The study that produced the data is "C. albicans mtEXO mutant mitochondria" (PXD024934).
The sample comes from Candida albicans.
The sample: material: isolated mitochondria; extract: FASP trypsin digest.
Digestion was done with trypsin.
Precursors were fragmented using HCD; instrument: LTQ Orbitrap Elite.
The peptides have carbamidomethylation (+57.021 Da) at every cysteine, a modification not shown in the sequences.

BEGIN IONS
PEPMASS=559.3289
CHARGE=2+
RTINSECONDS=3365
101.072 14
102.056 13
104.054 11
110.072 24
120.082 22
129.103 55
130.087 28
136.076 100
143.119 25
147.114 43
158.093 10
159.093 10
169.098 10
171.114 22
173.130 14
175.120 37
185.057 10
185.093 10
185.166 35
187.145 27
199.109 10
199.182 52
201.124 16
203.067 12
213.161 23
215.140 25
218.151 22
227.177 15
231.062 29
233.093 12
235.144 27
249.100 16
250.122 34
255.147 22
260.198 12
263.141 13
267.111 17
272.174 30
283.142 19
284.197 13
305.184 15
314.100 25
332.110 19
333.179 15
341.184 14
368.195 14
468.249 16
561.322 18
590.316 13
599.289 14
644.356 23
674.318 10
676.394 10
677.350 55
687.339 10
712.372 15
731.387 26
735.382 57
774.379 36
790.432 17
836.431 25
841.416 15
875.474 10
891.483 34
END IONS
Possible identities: {"ILSQTESVLK": "90%"}
Modifications: none; Monoisotopic mass: 1116.6390 Da; Mass error: +3.8 ppm; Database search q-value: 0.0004; Stretches of unproven order: S3-Q4, T5-V8
Explained peaks: y1 (147.114), y2 (260.198), y6 (676.394), y8 (891.483), b2 (227.177), y1-18 (129.103), y1-17 (130.087), a2 (199.182), immonium Q (101.072), immonium E (102.056)
Likely interfering peptide: NYEIMYGTK, 2+, precursor 559.77. Ions: y3 (305.184), y4 (468.249), y5 (599.289), y6 (712.372), y7 (841.416)